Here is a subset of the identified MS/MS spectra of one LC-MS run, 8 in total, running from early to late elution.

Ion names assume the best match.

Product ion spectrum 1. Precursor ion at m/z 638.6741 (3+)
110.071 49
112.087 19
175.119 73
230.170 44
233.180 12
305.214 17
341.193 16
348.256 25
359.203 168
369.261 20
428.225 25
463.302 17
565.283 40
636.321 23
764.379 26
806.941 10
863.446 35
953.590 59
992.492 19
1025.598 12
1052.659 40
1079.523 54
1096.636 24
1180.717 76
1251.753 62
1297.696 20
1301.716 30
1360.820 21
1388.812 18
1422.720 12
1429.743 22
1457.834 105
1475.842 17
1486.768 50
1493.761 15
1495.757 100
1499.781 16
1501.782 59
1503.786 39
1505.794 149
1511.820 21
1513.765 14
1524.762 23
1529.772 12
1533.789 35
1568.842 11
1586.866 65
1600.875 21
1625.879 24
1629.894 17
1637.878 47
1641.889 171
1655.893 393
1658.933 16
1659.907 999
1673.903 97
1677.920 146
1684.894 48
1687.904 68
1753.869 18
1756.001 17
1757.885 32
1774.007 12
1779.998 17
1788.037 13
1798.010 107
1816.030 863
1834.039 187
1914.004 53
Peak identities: 175.119: y1 | 359.203: y3 | 369.261: b1(2+) | 953.590: b3 | 1052.659: b4 | 1180.717: b5 | 1251.753: b6 | 1388.812: b7 | 341.193: y3-H2O | 428.225: y4-H3PO4 | 565.283: y5-H3PO4 | 636.321: y6-H3PO4 | 764.379: y7-H3PO4 | 863.446: y8-H3PO4 | 992.492: y9-H3PO4 | 1079.523: y10-H3PO4 | 1457.834: b8-H3PO4 | 1360.820: a7 | 1914.004: prec | 110.071: imm H | 112.087: imm R-NH3 | 305.214: whole tag
Sequence: [TMTpro]-K[TMTpro]SEVQAHS[Phospho]PSR, confident, 98%
Mods: a TMTpro tag on the N-terminus, a TMTpro tag on K1 and phosphorylation on S8; Explained intensity: 20%; Species: Rattus norvegicus; Precursor neutral mass: 1913.000 Da

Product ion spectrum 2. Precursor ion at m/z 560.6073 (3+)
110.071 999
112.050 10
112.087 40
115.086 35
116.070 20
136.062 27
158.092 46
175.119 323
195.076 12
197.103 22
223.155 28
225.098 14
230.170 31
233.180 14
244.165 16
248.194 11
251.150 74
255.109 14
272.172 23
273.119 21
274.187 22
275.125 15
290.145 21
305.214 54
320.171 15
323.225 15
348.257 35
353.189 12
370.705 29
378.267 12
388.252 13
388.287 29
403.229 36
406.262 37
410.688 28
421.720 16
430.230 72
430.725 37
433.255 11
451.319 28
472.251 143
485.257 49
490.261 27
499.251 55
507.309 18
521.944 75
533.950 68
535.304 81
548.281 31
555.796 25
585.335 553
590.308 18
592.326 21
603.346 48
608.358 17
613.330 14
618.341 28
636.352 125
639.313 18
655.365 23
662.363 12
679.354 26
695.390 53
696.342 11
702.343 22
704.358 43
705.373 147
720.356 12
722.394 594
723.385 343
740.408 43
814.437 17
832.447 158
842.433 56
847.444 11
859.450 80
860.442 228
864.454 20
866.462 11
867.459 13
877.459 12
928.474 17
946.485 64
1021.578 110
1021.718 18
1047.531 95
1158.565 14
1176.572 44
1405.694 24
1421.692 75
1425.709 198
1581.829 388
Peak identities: 175.119: y1 | 290.145: y2 | 403.229: y3 | 410.688: y6(2+) | 406.262: b1 | 535.304: b2 | 636.352: b3 | 723.385: b4 | 860.442: b5 | 430.725: b5(2+) | 499.251: b6(2+) | 555.796: b7(2+) | 158.092: y1-NH3 | 273.119: y2-NH3 | 472.251: y4-H3PO4 | 585.335: y5-H3PO4 | 722.394: y6-H3PO4 | 859.450: y7-H3PO4 | 430.230: y7-H3PO4(2+) | 946.485: y8-H3PO4 | 1047.531: y9-H3PO4 | 1176.572: y10-H3PO4 | 618.341: b3-H2O | 705.373: b4-H2O | 842.433: b5-H2O | 421.720: b5-H2O(2+) | 590.308: b8-H3PO4(2+) | 704.358: b10-H3PO4(2+) | 378.267: a1 | 507.309: a2 | 608.358: a3 | 695.390: a4 | 832.447: a5 | 197.103: internal-SH-CO | 223.155: internal-HL-CO | 225.098: internal-SH | 251.150: internal-HL | 275.125: internal-HH | 110.071: imm H | 112.087: imm R-NH3 | 305.214: whole tag
Sequence: [TMTpro]-TETSHHLS[Phospho]LDR, confident, 99%
Mods: a TMTpro tag on the N-terminus and phosphorylation on S8; Explained intensity: 72%; Precursor neutral mass: 1678.800 Da

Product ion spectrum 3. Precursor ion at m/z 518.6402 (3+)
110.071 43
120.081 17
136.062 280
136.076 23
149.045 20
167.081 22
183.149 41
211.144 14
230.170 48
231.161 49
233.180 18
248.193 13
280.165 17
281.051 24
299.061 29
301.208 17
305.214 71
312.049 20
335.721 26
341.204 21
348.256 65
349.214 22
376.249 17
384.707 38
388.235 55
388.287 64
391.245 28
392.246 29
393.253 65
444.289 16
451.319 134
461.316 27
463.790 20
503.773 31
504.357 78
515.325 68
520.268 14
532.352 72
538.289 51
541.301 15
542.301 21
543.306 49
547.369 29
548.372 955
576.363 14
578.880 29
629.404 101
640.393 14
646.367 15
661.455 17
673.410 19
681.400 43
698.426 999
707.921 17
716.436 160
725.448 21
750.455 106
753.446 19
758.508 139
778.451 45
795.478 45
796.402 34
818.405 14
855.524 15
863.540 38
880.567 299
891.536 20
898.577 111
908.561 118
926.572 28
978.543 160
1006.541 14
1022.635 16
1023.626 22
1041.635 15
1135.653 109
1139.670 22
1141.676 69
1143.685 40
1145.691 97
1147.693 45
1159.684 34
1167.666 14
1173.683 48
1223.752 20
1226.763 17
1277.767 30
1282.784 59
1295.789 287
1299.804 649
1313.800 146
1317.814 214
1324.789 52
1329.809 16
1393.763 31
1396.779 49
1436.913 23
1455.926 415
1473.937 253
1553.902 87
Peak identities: 451.319: y1 | 548.372: y2 | 661.455: y3 | 758.508: y4 | 461.316: b1 | 231.161: b1(2+) | 532.352: b2 | 629.404: b3 | 796.402: b4 | 1006.541: b6 | 503.773: b6(2+) | 515.325: b2-NH3 | 698.426: b4-H3PO4 | 795.478: b5-H3PO4 | 908.561: b6-H3PO4 | 504.357: a2 | 978.543: a6 | 1553.902: prec | 305.214: whole tag
Sequence: [TMTpro]-RAPS[Phospho]PIPK[TMTpro], confident, 99%
Mods: a TMTpro tag on the N-terminus, phosphorylation on S4 and a TMTpro tag on K8; Explained intensity: 38%; Precursor neutral mass: 1552.899 Da

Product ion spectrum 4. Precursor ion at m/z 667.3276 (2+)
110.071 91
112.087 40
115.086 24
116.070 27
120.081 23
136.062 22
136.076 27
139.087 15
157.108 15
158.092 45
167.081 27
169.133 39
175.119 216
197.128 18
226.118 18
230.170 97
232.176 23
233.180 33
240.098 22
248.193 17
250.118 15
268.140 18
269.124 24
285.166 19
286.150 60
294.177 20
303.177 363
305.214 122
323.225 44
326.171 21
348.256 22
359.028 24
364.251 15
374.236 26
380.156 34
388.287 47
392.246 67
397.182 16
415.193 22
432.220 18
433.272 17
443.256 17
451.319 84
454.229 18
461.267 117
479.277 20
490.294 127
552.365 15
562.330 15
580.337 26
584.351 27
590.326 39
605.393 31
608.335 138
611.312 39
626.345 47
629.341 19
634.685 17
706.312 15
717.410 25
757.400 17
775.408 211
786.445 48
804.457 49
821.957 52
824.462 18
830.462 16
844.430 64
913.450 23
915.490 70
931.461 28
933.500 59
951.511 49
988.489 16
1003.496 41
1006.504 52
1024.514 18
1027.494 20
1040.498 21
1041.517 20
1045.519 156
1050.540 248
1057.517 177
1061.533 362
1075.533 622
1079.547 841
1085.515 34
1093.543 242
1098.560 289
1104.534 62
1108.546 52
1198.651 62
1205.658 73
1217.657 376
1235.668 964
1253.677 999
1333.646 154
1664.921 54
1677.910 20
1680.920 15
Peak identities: 175.119: y1 | 303.177: y2 | 432.220: y3 | 775.408: y6 | 392.246: b1 | 706.312: b3 | 157.108: y1-H2O | 158.092: y1-NH3 | 285.166: y2-H2O | 286.150: y2-NH3 | 415.193: y3-NH3 | 611.312: y5-NH3 | 757.400: y6-H2O | 844.430: y7-H3PO4 | 461.267: b2-H3PO4 | 608.335: b3-H3PO4 | 804.457: b5-H3PO4 | 933.500: b6-H3PO4 | 364.251: a1 | 1333.646: prec | 112.087: imm R-NH3 | 120.081: imm F | 305.214: whole tag
Sequence: [TMTpro]-SS[Phospho]FPVEQR, confident, 98%
Mods: a TMTpro tag on the N-terminus and phosphorylation on S2; Explained intensity: 20%; Species: Rattus norvegicus; Precursor neutral mass: 1332.641 Da

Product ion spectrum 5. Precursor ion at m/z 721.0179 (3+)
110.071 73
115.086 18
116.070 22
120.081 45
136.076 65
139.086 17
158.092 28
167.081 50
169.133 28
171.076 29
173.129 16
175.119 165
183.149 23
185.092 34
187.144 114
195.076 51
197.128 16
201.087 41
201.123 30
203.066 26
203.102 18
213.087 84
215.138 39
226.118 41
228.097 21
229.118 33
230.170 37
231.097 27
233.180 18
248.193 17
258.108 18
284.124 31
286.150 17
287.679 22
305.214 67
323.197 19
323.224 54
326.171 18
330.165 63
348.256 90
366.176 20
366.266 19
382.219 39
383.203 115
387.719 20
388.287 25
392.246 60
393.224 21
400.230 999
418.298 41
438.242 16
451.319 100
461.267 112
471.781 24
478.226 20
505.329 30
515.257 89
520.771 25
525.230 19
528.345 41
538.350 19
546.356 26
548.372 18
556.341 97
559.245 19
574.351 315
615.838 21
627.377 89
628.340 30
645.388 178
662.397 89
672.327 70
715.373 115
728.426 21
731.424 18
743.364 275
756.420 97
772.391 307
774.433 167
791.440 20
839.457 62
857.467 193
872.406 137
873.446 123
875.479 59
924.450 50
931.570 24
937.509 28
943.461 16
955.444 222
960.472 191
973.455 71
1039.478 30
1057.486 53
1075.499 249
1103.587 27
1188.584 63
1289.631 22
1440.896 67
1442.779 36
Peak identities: 175.119: y1 | 400.230: y3 | 515.257: y4 | 628.340: y5 | 715.373: y6 | 772.391: y7 | 873.446: y8 | 960.472: y9 | 1075.499: y10 | 1188.584: y11 | 1289.631: y12 | 392.246: b1 | 559.245: b2 | 672.327: b3 | 743.364: b4 | 872.406: b5 | 973.455: b6 | 158.092: y1-NH3 | 286.150: y2-NH3 | 382.219: y3-H2O | 383.203: y3-NH3 | 1057.486: y10-H2O | 461.267: b2-H3PO4 | 574.351: b3-H3PO4 | 645.388: b4-H3PO4 | 774.433: b5-H3PO4 | 875.479: b6-H3PO4 | 955.444: b6-H2O | 1103.587: b8-H3PO4 | 173.129: internal-SL-CO | 185.092: internal-DP-CO | 187.144: internal-TL-CO | 197.128: internal-TL-H2O | 201.087: internal-AE | 201.123: internal-SL | 203.066: internal-DS | 203.102: internal-ET-CO | 213.087: internal-DP | 215.138: internal-TL | 226.118: internal-PQ | 229.118: internal-LD | 231.097: internal-ET | 326.171: internal-LDP | 330.165: internal-TLD | 305.214: whole tag
Sequence: [TMTpro]-SS[Phospho]LAETLDSTGSLDPQR, confident, 98%
Mods: a TMTpro tag on the N-terminus and phosphorylation on S2; Explained intensity: 69%; Species: Rattus norvegicus; Precursor neutral mass: 2160.032 Da

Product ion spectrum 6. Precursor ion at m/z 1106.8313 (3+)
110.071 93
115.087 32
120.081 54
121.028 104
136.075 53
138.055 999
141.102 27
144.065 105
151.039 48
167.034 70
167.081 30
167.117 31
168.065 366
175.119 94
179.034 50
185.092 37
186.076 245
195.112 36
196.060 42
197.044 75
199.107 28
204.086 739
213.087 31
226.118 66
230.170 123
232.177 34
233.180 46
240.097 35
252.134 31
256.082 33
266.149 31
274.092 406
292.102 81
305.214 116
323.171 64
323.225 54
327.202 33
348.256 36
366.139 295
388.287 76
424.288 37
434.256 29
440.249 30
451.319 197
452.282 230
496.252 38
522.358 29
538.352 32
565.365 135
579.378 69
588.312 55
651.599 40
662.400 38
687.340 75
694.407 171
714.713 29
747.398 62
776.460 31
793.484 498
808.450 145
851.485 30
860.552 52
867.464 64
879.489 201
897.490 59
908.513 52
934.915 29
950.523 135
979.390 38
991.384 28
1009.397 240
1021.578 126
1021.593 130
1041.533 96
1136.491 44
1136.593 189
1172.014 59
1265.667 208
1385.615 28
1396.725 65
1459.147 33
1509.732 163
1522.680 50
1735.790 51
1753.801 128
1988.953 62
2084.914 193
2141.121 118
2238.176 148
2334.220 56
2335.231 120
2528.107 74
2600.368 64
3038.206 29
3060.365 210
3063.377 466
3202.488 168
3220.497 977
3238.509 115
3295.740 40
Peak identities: 451.319: y1 | 793.484: y4 | 908.513: y5 | 1021.593: y6 | 1265.667: y8 | 1509.732: y10 | 1753.801: y12 | 934.915: y13(2+) | 452.282: b1 | 565.365: b2 | 694.407: b3 | 808.450: b4 | 879.489: b5 | 950.523: b6 | 1136.593: b8 | 776.460: y4-NH3 | 1735.790: y12-H2O | 424.288: a1 | 120.081: imm F | 305.214: whole tag
Sequence: [TMTpro]-FLENAAADFS[Phospho]DEDEDEDIDGREK[TMTpro], confident, 99%
Mods: a TMTpro tag on the N-terminus, phosphorylation on S10 and a TMTpro tag on K23; Explained intensity: 24%; Precursor neutral mass: 3317.472 Da

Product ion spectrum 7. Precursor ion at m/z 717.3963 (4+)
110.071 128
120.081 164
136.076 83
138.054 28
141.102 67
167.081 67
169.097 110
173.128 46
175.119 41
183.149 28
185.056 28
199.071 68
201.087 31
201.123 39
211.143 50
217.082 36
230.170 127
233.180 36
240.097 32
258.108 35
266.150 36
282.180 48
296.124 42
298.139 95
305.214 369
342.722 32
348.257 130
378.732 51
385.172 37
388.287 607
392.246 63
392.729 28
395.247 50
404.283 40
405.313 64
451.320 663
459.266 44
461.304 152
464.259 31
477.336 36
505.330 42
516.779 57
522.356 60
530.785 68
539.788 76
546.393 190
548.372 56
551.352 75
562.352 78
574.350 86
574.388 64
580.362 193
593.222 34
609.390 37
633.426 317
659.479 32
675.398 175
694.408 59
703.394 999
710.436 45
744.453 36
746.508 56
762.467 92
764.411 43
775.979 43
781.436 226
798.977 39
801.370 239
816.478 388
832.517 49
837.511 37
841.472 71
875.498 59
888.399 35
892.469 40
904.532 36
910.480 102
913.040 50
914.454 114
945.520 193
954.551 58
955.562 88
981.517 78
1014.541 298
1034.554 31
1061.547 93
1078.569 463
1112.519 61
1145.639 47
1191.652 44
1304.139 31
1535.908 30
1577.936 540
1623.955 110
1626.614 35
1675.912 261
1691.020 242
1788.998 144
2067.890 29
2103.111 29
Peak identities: 451.320: y1 | 580.362: y2 | 694.408: y3 | 781.436: y4 | 910.480: y5 | 981.517: y6 | 1078.569: y7 | 539.788: y7(2+) | 1191.652: y8 | 1623.955: y9 | 392.246: b1 | 505.330: b2 | 801.370: b4 | 914.454: b5 | 1675.912: b9 | 1788.998: b10 | 562.352: y2-H2O | 764.411: y4-NH3 | 892.469: y5-H2O | 1061.547: y7-NH3 | 530.785: y7-H2O(2+) | 574.350: b3-H3PO4 | 703.394: b4-H3PO4 | 816.478: b5-H3PO4 | 945.520: b6-H3PO4 | 1112.519: b7-H2O | 1145.639: b8-H3PO4 | 1577.936: b9-H3PO4 | 1691.020: b10-H3PO4 | 477.336: a2 | 141.102: internal-PA-CO | 169.097: internal-PA | 173.128: internal-SL-CO | 183.149: internal-LP-CO | 199.071: internal-ES-H2O | 201.087: internal-AE | 201.123: internal-SL | 211.143: internal-LP | 217.082: internal-ES | 282.180: internal-LPA | 298.139: internal-PAE | 385.172: internal-PAES | 546.393: internal-LK[TMTpro] | 633.426: internal-SLK[TMTpro] | 659.479: internal-LK[TMTpro]L | 746.508: internal-SLK[TMTpro]L | 762.467: internal-ESLK[TMTpro] | 305.214: whole tag
Sequence: [TMTpro]-SLS[Phospho]ELESLK[TMTpro]LPAESNEK[TMTpro], confident, 99%
Mods: a TMTpro tag on the N-terminus, phosphorylation on S3, a TMTpro tag on K9 and a TMTpro tag on K17; Explained intensity: 67%; Species: Rattus norvegicus; Precursor neutral mass: 2865.556 Da

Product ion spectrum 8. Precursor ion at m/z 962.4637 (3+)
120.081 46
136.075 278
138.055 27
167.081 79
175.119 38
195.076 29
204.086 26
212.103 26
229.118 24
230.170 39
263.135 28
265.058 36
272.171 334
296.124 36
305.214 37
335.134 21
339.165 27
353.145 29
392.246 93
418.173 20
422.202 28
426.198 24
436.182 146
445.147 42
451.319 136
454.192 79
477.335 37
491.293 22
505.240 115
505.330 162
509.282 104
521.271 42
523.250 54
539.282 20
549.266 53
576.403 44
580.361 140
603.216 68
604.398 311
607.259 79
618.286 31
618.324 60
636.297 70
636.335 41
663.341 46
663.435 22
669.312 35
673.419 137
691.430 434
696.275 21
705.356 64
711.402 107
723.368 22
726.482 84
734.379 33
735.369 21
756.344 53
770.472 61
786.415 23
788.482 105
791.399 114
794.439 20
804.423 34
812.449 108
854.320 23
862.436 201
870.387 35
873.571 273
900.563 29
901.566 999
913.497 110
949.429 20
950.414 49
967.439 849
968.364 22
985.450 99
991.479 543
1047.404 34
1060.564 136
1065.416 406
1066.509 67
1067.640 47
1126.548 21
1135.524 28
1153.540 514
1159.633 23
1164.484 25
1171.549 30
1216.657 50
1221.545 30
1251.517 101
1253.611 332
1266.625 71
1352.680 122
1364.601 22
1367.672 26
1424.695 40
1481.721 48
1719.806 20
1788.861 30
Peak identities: 175.119: y1 | 272.171: y2 | 607.259: y5 | 854.320: y7 | 968.364: y8 | 1065.416: y9 | 1164.484: y10 | 1251.517: y11 | 1364.601: y12 | 392.246: b1 | 505.330: b2 | 604.398: b3 | 691.430: b4 | 788.482: b5 | 901.566: b6 | 509.282: y5-H3PO4 | 669.312: y6-H3PO4 | 756.344: y7-H3PO4 | 870.387: y8-H3PO4 | 967.439: y9-H3PO4 | 1047.404: y9-H2O | 1066.509: y10-H3PO4 | 1153.540: y11-H3PO4 | 1266.625: y12-H3PO4 | 1367.672: y13-H3PO4 | 1424.695: y14-H3PO4 | 673.419: b4-H2O | 770.472: b5-H2O | 1067.640: b8-H3PO4 | 477.335: a2 | 576.403: a3 | 663.435: a4 | 873.571: a6 | 212.103: internal-PN | 265.058: internal-PS[Phospho] | 305.214: whole tag
Sequence: [TMTpro]-SLVSPIPS[Phospho]PTGTISVPNSC[Carbamidomethyl]PAS[Phospho]PR, fairly confident, 95%
Mods: a TMTpro tag on the N-terminus, phosphorylation on S8, carbamidomethylation on C19 and phosphorylation on S22; Explained intensity: 56%; Precursor neutral mass: 2884.369 Da

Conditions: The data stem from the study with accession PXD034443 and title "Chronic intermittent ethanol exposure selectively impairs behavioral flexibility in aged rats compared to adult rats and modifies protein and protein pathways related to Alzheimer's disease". The sample analysed here came from Rattus norvegicus. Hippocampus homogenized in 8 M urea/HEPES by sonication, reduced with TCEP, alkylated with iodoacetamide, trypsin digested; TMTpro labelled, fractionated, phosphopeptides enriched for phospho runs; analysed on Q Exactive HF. Sample details: material: hippocampus; time: aged (70 weeks old at start); extract: phosphopeptide enrichment; tmt mix: ethanol gavage and water gavage rats; fraction: 4. The peptides come from proteins digested with trypsin. MS used: Q Exactive HF.